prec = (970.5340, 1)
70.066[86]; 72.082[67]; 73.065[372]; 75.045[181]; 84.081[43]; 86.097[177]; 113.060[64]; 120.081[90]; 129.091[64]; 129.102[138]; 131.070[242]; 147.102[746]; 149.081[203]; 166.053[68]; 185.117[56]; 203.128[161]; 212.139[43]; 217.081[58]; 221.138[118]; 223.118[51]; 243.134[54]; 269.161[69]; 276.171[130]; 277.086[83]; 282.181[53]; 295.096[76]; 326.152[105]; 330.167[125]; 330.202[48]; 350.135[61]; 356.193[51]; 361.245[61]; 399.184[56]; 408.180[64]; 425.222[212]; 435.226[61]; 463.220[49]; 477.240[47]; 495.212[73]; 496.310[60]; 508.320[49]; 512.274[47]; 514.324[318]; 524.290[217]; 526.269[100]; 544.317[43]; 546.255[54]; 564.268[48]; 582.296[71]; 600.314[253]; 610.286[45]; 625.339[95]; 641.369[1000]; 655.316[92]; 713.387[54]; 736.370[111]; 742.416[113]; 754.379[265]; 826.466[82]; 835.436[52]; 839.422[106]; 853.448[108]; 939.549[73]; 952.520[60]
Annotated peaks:
| m/z | ion |
|---|---|
| 361.25 | y3 +KTL |
| 508.32 | y4 +F |
| 350.14 | b3 +YEG |
| 463.22 | b4 +I |
| 610.29 | b5 +F |
| 839.42 | b7 +KT |
| 435.23 | a4 |
| 582.30 | a5 |
| 952.52 | precursor-H2O |
| 84.08 | imm. K-NH3 |
| 86.10 | imm. L/I |
| 120.08 | imm. F |
Top candidate: YEGIFKTL
Match confidence: good
PTMs: none | Error: +9.9 ppm | Explained intensity: 11% | Backbone bonds with an ion: 4 of 7 | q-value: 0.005 | Source protein: Ataxin-2-like protein (ATXN2L, Q8WWM7) | Position in protein: 145-152 | Precursor neutral mass: 969.527 Da | Stretches of unproven order: Y1-G3, K6-T7
Another precursor seems to contribute: VETPPMVVV (1+, m/z 970.53): b3 330.17, y5 544.32, y6 641.37, b6 655.32, y7 742.42, b7 754.38, b8 853.45

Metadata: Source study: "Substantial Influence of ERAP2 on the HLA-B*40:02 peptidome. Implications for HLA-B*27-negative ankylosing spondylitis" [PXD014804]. Biological source: Homo sapiens. Sample conditions: strain: HMy2.C1R transfected with HLA-B*40:02; material: B lymphoblastoid cells; extract: HLA class I-bound peptides (W6/32 immunoaffinity, acid elution). Digestion enzyme: none used. Recorded with HCD fragmentation (instrument: Q Exactive).